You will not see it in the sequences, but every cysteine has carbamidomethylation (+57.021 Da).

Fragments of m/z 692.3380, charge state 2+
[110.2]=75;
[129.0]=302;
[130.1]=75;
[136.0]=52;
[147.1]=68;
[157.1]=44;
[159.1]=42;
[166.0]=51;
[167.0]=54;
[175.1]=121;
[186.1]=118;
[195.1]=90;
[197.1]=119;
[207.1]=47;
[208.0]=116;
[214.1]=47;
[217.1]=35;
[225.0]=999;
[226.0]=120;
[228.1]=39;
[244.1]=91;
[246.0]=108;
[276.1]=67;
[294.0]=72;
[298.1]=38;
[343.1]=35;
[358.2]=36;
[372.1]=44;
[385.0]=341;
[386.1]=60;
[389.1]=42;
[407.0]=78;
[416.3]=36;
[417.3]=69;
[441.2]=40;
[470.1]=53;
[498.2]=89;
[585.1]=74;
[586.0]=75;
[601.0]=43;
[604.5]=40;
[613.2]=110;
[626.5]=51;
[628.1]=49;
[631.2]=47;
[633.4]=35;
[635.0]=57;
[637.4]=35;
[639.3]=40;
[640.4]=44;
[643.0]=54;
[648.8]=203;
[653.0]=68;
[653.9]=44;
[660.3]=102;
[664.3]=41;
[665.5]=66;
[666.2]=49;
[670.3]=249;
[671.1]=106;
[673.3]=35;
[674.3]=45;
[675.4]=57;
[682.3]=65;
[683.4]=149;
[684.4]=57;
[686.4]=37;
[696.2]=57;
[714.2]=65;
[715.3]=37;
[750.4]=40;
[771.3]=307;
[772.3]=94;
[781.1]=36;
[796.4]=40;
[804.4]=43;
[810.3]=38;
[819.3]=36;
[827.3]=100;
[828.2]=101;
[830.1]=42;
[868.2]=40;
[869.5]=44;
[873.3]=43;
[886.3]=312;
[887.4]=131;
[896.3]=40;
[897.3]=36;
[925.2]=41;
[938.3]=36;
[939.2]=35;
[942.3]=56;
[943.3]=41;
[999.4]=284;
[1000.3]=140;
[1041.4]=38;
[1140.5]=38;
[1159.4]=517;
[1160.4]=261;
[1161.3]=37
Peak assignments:
175.1  y1+
670.3  y6+
771.3  y7+
886.3  y8+
999.4  y9+
1159.4  y10+
648.8  y11++
225.0  b2+
385.0  b3+
613.2  b5+
714.2  b6+
868.2  b8+
157.1  y1-H2O+
208.0  b2-NH3+
696.2  b6-H2O+
197.1  a2+
470.1  a4+
585.1  a5+
498.2  b4+ or y4-H2O+
683.4  precursor-H2O++
671.1  y6+ isotope
715.3  b6+ isotope
772.3  y7+ isotope
887.4  y8+ isotope
1000.3  y9+ isotope
1160.4  y10+ isotope
Match: SHCIDTPGVIER, 0.99
Modified residues: only the fixed ones | Chemical formula: C57H94N18O20S | Mass error: +0.1 ppm | Share of listed intensity explained: 54% | Cleavages seen: 8 of 11 | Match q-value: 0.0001 | Species: Drosophila melanogaster | Stretches of unproven order: P7-G8, V9-E11

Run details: Organisms in this study: Drosophila melanogaster and Homo sapiens. The proteins had been digested by trypsin. Tandem mass spectra were obtained on Orbitrap Fusion. The fragment scans are low resolution (about ±0.5 m/z).